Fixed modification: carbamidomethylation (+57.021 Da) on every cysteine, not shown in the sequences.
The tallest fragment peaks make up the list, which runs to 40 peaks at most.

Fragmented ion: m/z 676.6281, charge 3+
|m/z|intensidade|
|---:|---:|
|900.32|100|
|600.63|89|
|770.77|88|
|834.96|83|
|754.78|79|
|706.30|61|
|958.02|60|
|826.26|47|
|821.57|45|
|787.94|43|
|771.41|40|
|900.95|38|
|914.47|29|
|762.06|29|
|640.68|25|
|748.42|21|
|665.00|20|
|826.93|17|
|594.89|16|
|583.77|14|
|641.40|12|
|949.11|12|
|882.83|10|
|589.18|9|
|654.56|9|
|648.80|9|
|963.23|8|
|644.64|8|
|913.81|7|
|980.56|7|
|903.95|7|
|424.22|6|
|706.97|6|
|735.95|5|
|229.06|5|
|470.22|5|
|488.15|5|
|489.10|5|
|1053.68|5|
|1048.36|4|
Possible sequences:
* LDMQEMNADFYSFSGHK[Label:13C(6)15N(2)]	secure
Modifications: a heavy SILAC label on K17 | Elemental formula: C82[13C]6H126N20[15N]2O29S2 | Monoisotopic mass: 2026.8644 Da | Precursor error: -1.0 ppm | Explained intensity: 61% | Backbone bonds with an ion: 8 of 16 | Protein: Probable cysteine desulfurase (csd, P63518) | Protein positions: 213-229 | Protein's organism: Staphylococcus aureus | Measured neutral mass: 2026.862 Da
Assigned peaks: 229.06 is b2+; 470.22 is b4-H2O+; 488.15 is b4+; 583.77 is y10++; 589.18 is a5+ or b10-H2O++; 600.63 is y15+++; 640.68 is y11++; 706.30 is y12++; 748.42 is b6+; 762.06 is y13-H2O++; 770.77 is y13++; 787.94 is b13-H2O++; 834.96 is y14++; 900.32 is y15++; 949.11 is y16-H2O++; 958.02 is y16++; 980.56 is y8+; 1048.36 is b9+

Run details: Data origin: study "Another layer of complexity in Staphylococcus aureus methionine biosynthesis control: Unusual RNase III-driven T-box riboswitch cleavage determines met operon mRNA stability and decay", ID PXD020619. The sample material stems from Staphylococcus aureus subsp. aureus str. Newman. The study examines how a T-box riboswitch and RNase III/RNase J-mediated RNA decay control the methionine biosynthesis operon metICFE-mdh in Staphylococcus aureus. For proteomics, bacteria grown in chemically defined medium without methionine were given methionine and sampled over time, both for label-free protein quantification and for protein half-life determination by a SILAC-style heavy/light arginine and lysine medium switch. Peptides were generated by digestion with trypsin. Expect fragment mass errors of up to 0.5 m/z.